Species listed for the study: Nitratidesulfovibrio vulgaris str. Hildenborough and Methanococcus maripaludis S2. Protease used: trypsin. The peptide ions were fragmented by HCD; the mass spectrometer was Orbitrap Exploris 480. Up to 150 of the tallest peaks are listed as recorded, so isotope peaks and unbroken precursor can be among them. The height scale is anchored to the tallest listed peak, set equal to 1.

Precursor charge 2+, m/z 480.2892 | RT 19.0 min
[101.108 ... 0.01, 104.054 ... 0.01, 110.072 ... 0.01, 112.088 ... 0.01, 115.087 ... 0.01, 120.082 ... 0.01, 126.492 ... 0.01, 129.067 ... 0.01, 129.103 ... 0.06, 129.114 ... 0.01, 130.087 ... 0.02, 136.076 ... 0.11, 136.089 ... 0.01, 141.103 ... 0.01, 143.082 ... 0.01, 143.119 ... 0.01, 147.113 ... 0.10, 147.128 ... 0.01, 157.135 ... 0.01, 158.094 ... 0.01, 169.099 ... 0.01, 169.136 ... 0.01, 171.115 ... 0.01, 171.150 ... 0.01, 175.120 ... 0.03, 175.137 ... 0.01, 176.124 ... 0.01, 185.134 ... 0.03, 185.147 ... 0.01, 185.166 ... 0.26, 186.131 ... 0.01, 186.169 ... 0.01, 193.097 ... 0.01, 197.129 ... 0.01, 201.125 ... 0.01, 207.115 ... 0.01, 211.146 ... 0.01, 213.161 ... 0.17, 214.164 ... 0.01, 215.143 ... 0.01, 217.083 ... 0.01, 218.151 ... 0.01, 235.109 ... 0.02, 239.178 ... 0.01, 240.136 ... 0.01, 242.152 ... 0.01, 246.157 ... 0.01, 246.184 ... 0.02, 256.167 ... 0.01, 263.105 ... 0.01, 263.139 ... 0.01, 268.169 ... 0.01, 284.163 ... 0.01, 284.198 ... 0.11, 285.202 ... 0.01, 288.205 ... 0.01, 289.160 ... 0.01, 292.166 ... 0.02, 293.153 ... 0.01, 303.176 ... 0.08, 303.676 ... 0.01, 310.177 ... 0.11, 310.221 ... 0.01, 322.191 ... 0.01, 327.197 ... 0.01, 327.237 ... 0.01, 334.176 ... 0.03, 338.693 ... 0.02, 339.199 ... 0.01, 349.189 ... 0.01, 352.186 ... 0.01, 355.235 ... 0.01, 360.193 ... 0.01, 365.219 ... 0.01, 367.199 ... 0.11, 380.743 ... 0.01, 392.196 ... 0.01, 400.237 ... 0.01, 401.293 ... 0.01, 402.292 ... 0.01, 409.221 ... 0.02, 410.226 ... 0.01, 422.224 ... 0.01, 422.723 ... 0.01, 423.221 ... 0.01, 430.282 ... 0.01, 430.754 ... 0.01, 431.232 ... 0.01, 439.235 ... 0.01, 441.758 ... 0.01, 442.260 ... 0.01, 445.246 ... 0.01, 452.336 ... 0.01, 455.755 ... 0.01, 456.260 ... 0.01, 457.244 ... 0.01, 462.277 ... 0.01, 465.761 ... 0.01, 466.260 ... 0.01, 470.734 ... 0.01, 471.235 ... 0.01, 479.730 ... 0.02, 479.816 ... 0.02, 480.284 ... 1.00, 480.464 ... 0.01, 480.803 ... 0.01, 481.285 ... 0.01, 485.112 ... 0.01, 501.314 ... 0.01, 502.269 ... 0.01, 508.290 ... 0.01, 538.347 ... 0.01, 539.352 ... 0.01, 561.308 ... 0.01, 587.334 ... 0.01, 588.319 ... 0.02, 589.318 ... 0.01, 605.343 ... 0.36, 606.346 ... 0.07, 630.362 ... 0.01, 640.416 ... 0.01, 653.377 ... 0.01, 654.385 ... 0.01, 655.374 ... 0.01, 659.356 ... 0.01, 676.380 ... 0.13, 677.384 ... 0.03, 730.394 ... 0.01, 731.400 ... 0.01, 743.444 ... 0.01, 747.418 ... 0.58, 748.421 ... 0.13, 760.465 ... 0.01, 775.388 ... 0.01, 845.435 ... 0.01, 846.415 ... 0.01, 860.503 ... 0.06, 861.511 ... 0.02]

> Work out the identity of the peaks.
175.120 -> y1+; 246.157 -> y2+; 409.221 -> y3+; 508.290 -> y4+; 605.343 -> y5+; 303.176 -> y5++; 676.380 -> y6+; 338.693 -> y6++; 747.418 -> y7+; 860.503 -> y8+; 430.754 -> y8++; 213.161 -> b2+; 284.198 -> b3+; 355.235 -> b4+; 158.094 -> y1-NH3+; 392.196 -> y3-NH3+; 588.319 -> y5-NH3+; 659.356 -> y6-NH3+; 730.394 -> y7-NH3+; 185.166 -> a2+; 327.237 -> a4+; 115.087 -> internal AA-CO; 141.103 -> internal AP-CO; 143.082 -> internal AA; 169.099 -> internal AP; 169.136 -> internal PV-CO; 197.129 -> internal PV; 207.115 -> internal YA-CO; 235.109 -> internal YA; 240.136 -> internal AAP; 256.167 -> internal LAA; 263.139 -> internal VY; 268.169 -> internal APV; 334.176 -> internal VYA; 360.193 -> internal PVY; 431.232 -> internal APVY; 112.088 -> Imm-R-NH3; 129.114 -> Imm-R; 136.076 -> Imm-Y; 176.124 -> y1+ iso1; 186.169 -> a2+ iso1; 214.164 -> b2+ iso1; 285.202 -> b3+ iso1; 303.676 -> y5++ iso1; 339.199 -> y6++ iso1; 410.226 -> y3+ iso1; 589.318 -> y5-NH3+ iso1; 606.346 -> y5+ iso1; 677.384 -> y6+ iso1; 731.400 -> y7-NH3+ iso1; 748.421 -> y7+ iso1; 861.511 -> y8+ iso1

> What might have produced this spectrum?
VLAAPVYAR (99%)

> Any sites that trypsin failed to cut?
No site was missed.

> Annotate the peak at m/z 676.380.
What appears at m/z 676.380 is y6+, namely the last 6 residues (APVYAR), charge 1+.